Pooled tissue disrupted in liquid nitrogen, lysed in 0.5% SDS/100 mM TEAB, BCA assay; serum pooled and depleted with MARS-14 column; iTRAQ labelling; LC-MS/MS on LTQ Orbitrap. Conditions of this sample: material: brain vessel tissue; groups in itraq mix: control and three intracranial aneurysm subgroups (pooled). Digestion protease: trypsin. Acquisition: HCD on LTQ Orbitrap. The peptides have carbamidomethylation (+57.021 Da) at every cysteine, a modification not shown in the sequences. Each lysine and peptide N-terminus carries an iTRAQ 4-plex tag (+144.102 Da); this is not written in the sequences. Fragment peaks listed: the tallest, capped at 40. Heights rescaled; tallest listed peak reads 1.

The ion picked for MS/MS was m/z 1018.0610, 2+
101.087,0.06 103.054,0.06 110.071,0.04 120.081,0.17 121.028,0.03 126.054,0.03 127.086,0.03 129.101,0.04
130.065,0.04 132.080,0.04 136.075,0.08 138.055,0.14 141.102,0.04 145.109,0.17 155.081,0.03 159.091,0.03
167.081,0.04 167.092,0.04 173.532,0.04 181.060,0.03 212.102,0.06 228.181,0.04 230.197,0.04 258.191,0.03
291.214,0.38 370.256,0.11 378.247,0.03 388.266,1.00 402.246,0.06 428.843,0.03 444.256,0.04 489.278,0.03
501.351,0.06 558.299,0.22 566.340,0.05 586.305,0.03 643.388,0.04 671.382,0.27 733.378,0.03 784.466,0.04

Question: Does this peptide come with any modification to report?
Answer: No, nothing to report.

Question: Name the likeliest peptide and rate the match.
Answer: IEGNLIFDPNNYLPK, near certain, 99%

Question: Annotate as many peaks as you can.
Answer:
291.214	y1
388.266	y2
501.351	y3
258.191	b1
444.256	b3
558.299	b4
671.382	b5
784.466	b6
370.256	y2-H2O
230.197	a1
643.388	a5
212.102	int(PN)
120.081	immonium F
136.075	immonium Y
145.109	intact tag

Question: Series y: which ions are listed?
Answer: y1, y2 and y3.

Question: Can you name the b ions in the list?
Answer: b1, b3, b4, b5 and b6.